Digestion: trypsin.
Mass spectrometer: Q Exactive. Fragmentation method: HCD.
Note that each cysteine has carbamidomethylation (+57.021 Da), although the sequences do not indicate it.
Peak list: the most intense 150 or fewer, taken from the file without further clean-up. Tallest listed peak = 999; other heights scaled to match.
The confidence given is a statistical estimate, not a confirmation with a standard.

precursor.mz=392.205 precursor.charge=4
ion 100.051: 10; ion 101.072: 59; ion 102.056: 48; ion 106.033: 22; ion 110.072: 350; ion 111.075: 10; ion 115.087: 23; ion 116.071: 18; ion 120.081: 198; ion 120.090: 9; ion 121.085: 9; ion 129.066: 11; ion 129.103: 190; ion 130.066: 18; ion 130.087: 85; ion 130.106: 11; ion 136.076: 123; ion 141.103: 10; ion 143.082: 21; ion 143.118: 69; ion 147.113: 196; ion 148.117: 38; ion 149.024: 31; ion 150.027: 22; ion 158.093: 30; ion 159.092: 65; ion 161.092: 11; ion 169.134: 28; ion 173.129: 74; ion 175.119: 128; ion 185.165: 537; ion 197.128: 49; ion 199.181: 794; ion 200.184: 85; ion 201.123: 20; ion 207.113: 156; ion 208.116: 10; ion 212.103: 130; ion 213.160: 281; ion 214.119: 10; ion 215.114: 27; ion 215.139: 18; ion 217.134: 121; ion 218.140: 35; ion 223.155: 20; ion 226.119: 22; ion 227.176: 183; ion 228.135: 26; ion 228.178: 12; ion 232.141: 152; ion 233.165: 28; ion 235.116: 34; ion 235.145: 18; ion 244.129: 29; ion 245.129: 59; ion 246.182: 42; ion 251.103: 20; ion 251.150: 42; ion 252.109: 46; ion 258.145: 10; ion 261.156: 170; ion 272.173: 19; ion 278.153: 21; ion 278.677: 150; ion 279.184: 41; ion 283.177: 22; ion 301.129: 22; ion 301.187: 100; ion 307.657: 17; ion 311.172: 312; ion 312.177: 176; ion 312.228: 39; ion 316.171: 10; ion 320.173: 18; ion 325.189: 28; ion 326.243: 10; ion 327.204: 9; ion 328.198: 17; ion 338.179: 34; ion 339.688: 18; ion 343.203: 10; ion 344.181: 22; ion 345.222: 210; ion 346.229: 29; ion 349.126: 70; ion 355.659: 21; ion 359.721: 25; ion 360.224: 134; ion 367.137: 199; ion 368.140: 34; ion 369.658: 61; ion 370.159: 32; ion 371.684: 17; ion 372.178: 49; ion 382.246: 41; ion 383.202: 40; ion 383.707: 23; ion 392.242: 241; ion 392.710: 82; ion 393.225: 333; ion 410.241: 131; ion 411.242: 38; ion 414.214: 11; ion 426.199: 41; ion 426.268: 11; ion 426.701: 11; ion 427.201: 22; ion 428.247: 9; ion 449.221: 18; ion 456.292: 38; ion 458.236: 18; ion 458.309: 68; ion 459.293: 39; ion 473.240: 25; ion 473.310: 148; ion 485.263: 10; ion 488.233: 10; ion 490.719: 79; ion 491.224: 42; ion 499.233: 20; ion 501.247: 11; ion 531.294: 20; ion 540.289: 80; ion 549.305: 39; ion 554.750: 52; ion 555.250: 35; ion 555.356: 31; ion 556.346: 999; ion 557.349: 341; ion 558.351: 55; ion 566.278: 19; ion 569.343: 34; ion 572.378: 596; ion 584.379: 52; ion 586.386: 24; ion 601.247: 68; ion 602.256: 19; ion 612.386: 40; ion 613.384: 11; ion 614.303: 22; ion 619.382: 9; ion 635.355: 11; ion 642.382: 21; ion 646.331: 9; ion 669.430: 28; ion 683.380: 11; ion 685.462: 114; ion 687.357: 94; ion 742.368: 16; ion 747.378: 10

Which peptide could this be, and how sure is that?
HNDPHHLEQLLGR [secure, 99%]

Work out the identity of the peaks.
- immonium H, 110.072
- y3, 345.222
- b3, 367.137
- y2, 232.141
- y1, 175.119
- b8 2+, 490.719
- b3-H2O, 349.126
- b5, 601.247
- y4, 458.309
- b6 2+, 369.658
- immonium Q, 101.072
- b9 2+, 554.750
- immonium E, 102.056
- b2, 252.109
- b8 2+ M+1, 491.224
- b7 2+, 426.199
- b9 2+ M+1, 555.250
- b3 M+1, 368.140
- y5-NH3, 569.343
- b6 2+ M+1, 370.159
- y1-NH3, 158.093
- y3 M+1, 346.229
- y2-NH3, 215.114
- b5 2+, 301.129
- b5 M+1, 602.256
- y3-NH3, 328.198
- b7 2+ M+1, 426.701
- immonium H M+1, 111.075

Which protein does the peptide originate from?
5-aminolevulinate synthase, erythroid-specific, mitochondrial (ALAS2, P18080, Gallus gallus), residues 236 to 248.

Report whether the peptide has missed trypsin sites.
Count: 0.